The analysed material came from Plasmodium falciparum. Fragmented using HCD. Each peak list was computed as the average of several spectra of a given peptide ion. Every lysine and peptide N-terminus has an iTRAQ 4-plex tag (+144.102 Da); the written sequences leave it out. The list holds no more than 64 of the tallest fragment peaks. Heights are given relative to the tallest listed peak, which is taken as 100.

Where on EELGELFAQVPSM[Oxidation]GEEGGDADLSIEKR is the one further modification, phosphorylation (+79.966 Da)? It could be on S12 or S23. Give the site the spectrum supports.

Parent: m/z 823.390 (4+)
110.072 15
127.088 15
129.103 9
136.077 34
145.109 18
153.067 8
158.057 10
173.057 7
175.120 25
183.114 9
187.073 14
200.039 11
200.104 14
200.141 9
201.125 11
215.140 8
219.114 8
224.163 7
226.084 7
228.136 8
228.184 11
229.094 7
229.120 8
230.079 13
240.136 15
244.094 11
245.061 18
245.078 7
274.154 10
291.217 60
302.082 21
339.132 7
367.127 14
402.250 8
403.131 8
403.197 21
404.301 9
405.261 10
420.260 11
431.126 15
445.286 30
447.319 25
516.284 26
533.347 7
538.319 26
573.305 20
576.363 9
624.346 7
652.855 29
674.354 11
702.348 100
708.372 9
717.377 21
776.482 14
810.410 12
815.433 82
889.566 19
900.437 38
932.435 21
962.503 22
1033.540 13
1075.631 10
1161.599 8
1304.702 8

There is a fit between y6 2+ at 445.286, y8 2+ at 538.319 and y11 2+ at 652.855 and S12, and none between y6 2+ at 445.286, y8 2+ at 538.319 and y11 2+ at 652.855 and S23. Site: S12. Peptide: EELGELFAQVPS[Phospho]M[Oxidation]GEEGGDADLSIEKR.

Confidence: 99%
Annotation:
145.109 whole tag
173.057 int. GD
175.120 y1
183.114 int. LS-H2O
187.073 int. GE
200.104 int. AQ
200.141 int. QV-CO
201.125 int. LS
219.114 int. FA
224.163 y2 2+
226.084 int. EGG-H2O
228.136 int. QV
229.120 int. DL
230.079 int. GGD
244.094 int. EGG
274.154 b1
402.250 int. EK
403.197 b2
445.286 y6 2+
447.319 y2
516.284 b3
538.319 y8 2+
573.305 b4
576.363 y3
624.346 y10 2+
652.855 y11 2+
674.354 a5
702.348 b5
708.372 y12-H2O 2+
717.377 y12 2+
776.482 y5
810.410 y14 2+
815.433 b6
889.566 y6
962.503 b7
1033.540 b8
1075.631 y8
1161.599 b9
1304.702 y11